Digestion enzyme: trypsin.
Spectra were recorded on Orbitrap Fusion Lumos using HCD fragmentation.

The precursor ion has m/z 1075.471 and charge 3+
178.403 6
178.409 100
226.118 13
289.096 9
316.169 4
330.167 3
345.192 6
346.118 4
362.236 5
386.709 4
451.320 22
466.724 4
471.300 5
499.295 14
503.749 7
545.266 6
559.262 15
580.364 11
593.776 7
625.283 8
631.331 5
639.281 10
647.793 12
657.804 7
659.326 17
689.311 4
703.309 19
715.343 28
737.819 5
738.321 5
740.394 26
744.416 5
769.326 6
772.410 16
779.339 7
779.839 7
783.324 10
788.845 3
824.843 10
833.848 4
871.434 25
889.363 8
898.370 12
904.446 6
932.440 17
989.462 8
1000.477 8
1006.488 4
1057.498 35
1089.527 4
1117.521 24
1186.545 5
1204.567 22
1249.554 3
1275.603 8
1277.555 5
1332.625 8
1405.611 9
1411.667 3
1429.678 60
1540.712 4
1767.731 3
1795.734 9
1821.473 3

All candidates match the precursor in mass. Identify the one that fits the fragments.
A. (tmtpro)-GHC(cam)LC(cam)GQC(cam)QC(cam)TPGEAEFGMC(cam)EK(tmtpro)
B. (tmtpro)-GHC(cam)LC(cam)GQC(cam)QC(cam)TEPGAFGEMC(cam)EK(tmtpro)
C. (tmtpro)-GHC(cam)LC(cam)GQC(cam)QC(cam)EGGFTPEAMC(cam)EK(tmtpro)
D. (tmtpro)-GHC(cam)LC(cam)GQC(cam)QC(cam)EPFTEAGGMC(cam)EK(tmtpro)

Answer: B

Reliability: 99%
Fragment assignments: 1429.678 -> y10, 1057.498 -> y6, 715.343 -> y10^2+, 740.394 -> y3, 871.434 -> y4, 1117.521 -> b7, 1204.567 -> y7, 451.320 -> y1, 703.309 -> b9^2+, 932.440 -> b5, 659.326 -> b3, 772.410 -> b4, 559.262 -> b7^2+, 499.295 -> b2, 226.118 -> int. PGA, 898.370 -> b12^2+, 580.364 -> y2, 783.324 -> b10^2+, 824.843 -> b11-H2O^2+, 639.281 -> b8^2+, 1795.734 -> b12, 1405.611 -> b9, 289.096 -> int. QC(cam), 1332.625 -> y9, 889.363 -> b12-H2O^2+, 989.462 -> b6, 1275.603 -> y8, 1000.477 -> y5, 593.776 -> y7-H2O^2+, 904.446 -> a5, 362.236 -> b1, 1277.555 -> b8, 631.331 -> a3, 744.416 -> a4, 471.300 -> a2, 346.118 -> int. C(cam)GQ, 466.724 -> b5^2+, 1089.527 -> a7, 833.848 -> b11^2+, 386.709 -> b4^2+, 1540.712 -> y11-H2O, 1249.554 -> a8, 1411.667 -> y10-H2O, 330.167 -> b3^2+, 1767.731 -> a12